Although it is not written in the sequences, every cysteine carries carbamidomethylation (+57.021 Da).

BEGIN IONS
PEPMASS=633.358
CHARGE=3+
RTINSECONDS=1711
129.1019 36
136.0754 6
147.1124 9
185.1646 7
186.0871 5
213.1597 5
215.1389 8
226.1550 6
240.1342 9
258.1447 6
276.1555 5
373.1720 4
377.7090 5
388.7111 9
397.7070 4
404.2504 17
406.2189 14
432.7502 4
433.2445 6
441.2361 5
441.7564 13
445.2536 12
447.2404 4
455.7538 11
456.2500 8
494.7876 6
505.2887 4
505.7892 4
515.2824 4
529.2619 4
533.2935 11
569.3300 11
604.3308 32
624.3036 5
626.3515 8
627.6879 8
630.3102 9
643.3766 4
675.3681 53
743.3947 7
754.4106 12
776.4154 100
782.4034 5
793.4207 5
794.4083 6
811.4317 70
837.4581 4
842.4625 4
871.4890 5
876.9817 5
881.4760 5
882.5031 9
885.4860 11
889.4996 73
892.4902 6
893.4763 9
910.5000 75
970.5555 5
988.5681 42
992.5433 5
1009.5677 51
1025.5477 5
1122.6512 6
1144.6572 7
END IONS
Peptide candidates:
1. KPTEIGQGVVLTAAEKEK - 0.99
Modified residues: none; Chemical formula: C83H144N22O28; Theoretical neutral mass: 1897.0520 Da; Cleavages seen: 16 of 17; Residues the ladder does not order: T3-E4
Explained peaks: 129.1019 (y1-H2O), 147.1124 (y1), 185.1646 (int(VL-CO)), 186.0871 (int(GQ)), 213.1597 (int(VL)), 215.1389 (int(LT)), 226.1550 (b2), 258.1447 (y2-H2O), 276.1555 (y2), 373.1720 (int(TAAE)), 377.7090 (b7²⁺), 388.7111 (y7²⁺), 397.7070 (b8-NH3²⁺), 404.2504 (y3), 406.2189 (b8²⁺), 441.2361 (int(PTEI)), 445.2536 (y8²⁺), 447.2404 (b9-NH3²⁺), 455.7538 (b9²⁺), 456.2500 (b4), 494.7876 (y9²⁺), 505.2887 (b10²⁺), 505.7892 (b10²⁺ iso1), 515.2824 (y4-H2O), 533.2935 (y4), 569.3300 (b5), 604.3308 (y5), 626.3515 (b6), 627.6879 (parent-NH3³⁺), 675.3681 (y6), 754.4106 (b7), 776.4154 (y7), 793.4207 (b8-H2O), 794.4083 (b8-NH3), 811.4317 (b8), 871.4890 (y8-H2O), 876.9817 (y17-NH3²⁺), 882.5031 (a9), 885.4860 (y17²⁺), 889.4996 (y8), 892.4902 (b9-H2O), 893.4763 (b9-NH3), 910.5000 (b9), 970.5555 (y9-H2O), 988.5681 (y9), 992.5433 (b10-NH3), 1009.5677 (b10), 1122.6512 (b11), 1144.6572 (y11)

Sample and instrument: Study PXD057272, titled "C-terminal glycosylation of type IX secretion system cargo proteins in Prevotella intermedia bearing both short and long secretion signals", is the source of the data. Species: Prevotella intermedia ATCC 25611 = DSM 20706. Sample details: strain: ATCC 25611; medium: brain-heart infusion and tryptic soy broth with hemin, vitamin K and cysteine; time: 24 h growth. Proteins were subjected to digestion with trypsin. Acquisition instrument: Orbitrap Fusion Lumos.